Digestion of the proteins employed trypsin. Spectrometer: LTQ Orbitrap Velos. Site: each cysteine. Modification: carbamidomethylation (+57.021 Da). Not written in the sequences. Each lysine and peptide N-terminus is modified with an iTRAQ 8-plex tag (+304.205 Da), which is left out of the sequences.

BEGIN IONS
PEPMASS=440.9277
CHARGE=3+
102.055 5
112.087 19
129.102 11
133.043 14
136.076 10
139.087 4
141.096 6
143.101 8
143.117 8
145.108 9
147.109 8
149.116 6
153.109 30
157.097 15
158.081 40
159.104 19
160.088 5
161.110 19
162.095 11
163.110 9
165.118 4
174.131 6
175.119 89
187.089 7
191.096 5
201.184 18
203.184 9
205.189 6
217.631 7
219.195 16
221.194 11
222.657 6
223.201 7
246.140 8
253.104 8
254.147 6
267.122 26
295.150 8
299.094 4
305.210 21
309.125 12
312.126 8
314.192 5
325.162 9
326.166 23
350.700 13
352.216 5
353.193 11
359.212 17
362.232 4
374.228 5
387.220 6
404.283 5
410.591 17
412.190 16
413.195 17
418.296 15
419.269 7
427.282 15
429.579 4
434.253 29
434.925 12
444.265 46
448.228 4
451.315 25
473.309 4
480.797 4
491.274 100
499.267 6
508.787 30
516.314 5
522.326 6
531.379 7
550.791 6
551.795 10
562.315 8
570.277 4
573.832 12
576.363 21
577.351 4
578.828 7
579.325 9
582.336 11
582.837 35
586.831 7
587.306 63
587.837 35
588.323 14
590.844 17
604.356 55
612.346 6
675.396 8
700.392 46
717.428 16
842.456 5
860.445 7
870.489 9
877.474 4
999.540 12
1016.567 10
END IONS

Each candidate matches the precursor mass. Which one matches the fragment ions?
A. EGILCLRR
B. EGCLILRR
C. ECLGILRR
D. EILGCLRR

Option A: EGILCLRR. For the b and y ions, the match counts are 10 for A, 7 for B, 6 for C and 6 for D.

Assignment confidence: 95%
Matched peaks:
491.274	b2
175.119	y1
587.306	y4-NH3
604.356	b3
700.392	y5-NH3
444.265	y7 2+
434.253	b1
305.210	tag ion
576.363	a3
112.087	immonium R-NH3
359.212	y5 2+
717.428	y5
427.282	y3-NH3
133.043	immonium C(cam)
350.700	y5-NH3 2+
434.925	precursor-H2O 3+
573.832	b7 2+
870.489	y7-NH3
222.657	y3 2+
314.192	y2-NH3
102.055	immonium E
877.474	b5